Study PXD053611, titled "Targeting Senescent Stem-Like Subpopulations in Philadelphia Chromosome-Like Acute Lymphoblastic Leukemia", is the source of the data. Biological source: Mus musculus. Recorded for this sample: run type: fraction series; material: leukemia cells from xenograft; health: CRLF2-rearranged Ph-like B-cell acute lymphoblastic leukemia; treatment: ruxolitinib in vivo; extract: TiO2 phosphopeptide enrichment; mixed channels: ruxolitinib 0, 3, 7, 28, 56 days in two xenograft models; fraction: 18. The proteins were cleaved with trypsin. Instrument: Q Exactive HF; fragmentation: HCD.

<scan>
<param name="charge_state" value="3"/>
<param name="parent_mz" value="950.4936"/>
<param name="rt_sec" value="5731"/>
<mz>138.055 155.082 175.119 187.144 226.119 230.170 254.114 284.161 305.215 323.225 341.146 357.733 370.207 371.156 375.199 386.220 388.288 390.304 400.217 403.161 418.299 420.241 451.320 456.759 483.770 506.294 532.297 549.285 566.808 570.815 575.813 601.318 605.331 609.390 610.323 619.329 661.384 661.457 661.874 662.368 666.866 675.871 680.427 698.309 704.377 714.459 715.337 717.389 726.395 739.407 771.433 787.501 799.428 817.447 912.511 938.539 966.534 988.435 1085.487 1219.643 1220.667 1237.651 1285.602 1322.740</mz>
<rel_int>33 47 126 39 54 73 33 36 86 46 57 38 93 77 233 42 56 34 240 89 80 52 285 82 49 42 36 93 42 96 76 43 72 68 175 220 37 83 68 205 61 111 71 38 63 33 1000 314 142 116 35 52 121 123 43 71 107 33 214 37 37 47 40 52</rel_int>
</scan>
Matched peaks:
715.337: y6
717.389: b11-H2O(2+)
375.199: y3
619.329: b9(2+)
1085.487: y10
610.323: b9-H2O(2+)
726.395: b11(2+)
175.119: y1
817.447: b13-H2O(2+)
739.407: b3
675.871: b10(2+)
966.534: b6
370.207: b3(2+)
305.215: intact tag
371.156: internal-PGTD
575.813: b8(2+)
938.539: a6
666.866: b10-H2O(2+)
341.146: internal-DPQ
226.119: internal-PQ
483.770: b6(2+)
155.082: internal-PG
1237.651: b9
566.808: b8-H2O(2+)
1285.602: y12
698.309: y6-NH3
1219.643: b9-H2O
532.297: b7(2+)
988.435: y9
Rank 1: [+304.2071]-RYDVGAPSSITISLPGTDPQDAER, probability 0.99
Theoretical neutral mass: 2848.4528 Da
Matched intensity: 60%
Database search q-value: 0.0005
Protein's organism: Mus musculus
Neutral mass: 2848.459 Da